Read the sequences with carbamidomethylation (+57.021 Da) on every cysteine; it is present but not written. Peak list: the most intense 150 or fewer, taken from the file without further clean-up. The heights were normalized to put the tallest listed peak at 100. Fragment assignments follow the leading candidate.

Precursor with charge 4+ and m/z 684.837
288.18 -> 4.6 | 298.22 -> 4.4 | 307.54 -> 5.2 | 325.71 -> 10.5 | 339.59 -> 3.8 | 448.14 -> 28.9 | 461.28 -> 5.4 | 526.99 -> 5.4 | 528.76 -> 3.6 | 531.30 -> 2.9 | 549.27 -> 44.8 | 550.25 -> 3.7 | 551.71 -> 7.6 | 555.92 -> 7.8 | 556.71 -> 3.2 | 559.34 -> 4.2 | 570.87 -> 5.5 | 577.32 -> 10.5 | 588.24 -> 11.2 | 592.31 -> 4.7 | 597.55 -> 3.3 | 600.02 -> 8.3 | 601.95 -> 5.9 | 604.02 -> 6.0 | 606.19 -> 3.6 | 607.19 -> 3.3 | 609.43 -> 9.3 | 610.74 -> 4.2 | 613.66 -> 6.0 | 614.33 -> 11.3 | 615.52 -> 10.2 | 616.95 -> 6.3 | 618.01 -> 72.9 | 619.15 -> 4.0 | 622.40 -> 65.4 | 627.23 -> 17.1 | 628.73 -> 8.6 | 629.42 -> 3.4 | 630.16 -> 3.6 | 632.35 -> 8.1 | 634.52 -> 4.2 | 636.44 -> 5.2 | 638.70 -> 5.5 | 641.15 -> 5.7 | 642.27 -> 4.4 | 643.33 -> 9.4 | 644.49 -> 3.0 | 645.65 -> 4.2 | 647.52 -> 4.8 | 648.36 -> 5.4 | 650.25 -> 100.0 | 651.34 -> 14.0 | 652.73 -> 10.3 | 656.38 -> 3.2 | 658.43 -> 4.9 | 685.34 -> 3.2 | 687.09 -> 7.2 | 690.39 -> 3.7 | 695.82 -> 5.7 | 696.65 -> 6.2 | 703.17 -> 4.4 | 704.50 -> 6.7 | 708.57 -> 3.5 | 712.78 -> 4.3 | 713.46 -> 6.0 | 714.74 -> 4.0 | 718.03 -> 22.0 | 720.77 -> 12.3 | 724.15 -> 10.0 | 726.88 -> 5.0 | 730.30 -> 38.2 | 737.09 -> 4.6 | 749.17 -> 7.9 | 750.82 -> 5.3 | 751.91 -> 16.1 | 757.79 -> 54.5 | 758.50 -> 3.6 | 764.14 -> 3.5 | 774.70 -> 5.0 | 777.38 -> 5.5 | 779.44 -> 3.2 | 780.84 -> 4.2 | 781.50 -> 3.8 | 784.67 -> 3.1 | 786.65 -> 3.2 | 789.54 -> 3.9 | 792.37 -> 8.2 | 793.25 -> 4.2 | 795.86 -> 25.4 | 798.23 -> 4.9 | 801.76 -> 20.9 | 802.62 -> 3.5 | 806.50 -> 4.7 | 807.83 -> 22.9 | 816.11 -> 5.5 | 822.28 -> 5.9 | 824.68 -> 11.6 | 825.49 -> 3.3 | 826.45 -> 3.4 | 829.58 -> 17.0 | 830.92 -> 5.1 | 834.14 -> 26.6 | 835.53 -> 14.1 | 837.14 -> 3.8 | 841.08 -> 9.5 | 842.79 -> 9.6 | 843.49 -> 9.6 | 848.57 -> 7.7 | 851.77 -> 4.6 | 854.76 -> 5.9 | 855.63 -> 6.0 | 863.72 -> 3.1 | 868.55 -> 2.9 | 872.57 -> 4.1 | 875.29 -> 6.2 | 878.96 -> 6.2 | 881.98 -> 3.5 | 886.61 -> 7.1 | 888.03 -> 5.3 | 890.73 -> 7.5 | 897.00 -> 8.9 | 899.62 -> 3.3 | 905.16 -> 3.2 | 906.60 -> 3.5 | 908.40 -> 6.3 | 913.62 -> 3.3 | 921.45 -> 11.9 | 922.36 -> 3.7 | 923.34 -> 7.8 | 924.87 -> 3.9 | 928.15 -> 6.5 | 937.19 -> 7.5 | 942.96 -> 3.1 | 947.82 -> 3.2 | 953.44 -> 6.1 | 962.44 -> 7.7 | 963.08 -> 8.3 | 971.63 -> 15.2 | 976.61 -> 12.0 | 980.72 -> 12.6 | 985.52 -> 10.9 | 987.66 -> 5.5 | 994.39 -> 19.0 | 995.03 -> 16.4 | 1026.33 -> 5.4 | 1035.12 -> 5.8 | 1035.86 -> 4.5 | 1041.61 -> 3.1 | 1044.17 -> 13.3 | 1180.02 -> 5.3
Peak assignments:
448.14 y3 +CLR
549.27 y4 +T
650.25 y5 +T
325.71 y5^2
921.45 y8 +S[Formyl]GV
577.32 y10^2 +TM
807.83 y22^3
962.44 b9
792.37 b15^2
842.79 b16^2 +T
994.39 b19^2 +MS[Formyl]G
1044.17 b20^2 +V
632.35 y5-18
985.52 b19-18^2
550.25 y4+i
651.34 y5+i
922.36 y8+i
Ranking:
  LTTPTYGDLNHLVSATMS[Formyl]GVTTCLR (0.80)
Precursor neutral mass: 2735.319 Da

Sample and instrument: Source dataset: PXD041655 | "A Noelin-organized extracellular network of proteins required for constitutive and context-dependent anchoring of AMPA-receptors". Species in the dataset: Mus musculus and Rattus norvegicus. Proteins were cut into peptides with trypsin. Fragmentation was done with CID. Low-resolution MS/MS; allow 0.5 m/z on fragment masses.